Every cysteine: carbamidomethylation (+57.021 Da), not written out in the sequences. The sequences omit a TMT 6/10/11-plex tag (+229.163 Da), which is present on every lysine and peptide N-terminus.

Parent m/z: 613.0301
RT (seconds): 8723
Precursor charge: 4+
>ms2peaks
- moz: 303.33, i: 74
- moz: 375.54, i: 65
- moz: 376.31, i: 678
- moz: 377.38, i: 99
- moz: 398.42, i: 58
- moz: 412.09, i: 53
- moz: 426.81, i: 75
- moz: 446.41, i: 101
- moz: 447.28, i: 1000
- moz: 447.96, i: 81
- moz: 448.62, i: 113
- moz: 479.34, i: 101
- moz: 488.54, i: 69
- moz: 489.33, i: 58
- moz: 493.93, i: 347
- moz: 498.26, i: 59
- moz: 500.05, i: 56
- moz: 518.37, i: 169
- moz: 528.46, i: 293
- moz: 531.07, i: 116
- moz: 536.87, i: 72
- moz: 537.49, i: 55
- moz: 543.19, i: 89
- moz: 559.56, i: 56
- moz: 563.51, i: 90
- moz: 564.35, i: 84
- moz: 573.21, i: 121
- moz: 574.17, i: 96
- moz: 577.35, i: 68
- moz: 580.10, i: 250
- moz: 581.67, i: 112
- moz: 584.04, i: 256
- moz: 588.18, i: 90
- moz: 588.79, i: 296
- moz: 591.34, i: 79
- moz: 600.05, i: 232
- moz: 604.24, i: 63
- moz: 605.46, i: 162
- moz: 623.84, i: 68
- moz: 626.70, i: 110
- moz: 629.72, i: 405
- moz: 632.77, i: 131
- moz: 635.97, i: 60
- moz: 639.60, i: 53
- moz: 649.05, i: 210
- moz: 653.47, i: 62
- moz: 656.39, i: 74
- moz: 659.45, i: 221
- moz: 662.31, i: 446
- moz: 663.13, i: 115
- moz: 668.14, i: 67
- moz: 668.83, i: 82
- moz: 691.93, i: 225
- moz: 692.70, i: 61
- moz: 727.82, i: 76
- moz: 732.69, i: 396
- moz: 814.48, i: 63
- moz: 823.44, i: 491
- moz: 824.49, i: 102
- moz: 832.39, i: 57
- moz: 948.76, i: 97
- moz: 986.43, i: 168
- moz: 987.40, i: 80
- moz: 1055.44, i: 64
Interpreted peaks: 303.33 -> y4^2, 376.31 -> y1, 377.38 -> y1 isotope, 446.41 -> b2, 447.28 -> y2, 493.93 -> b6^2, 498.26 -> y8^2, 518.37 -> y3, 588.79 -> prec-H3PO4^4, 591.34 -> y10-H2O^2, 605.46 -> y4 or b9-H3PO4^2, 649.05 -> y11^2, 727.82 -> b10^2, 732.69 -> y12^2, 823.44 -> b5, 824.49 -> b5 isotope, 986.43 -> b6, 987.40 -> b6 isotope, 1055.44 -> b7-H3PO4
Best candidate: ESS[Phospho]PLYS[Phospho]PGFSDSTSAAK, probability 0.70 / ES[Phospho]SPLYS[Phospho]PGFSDSTSAAK, probability 0.10 / ESS[Phospho]PLYSPGFS[Phospho]DSTSAAK, probability 0.05
The site of the modification is ambiguous.
From protein: Microtubule-associated protein 1B (Map1b, P14873)

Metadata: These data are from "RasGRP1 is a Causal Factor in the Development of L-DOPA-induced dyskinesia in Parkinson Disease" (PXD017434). Sample source (organism): Mus musculus. Sample conditions: material: striatum; treatment: L-DOPA; extract: phosphopeptide enrichment (Fe-NTA). The proteins were cleaved with trypsin. For these measurements the instrument was Orbitrap Fusion and fragmentation was done by CID. Fragment m/z values are accurate only to about 0.5.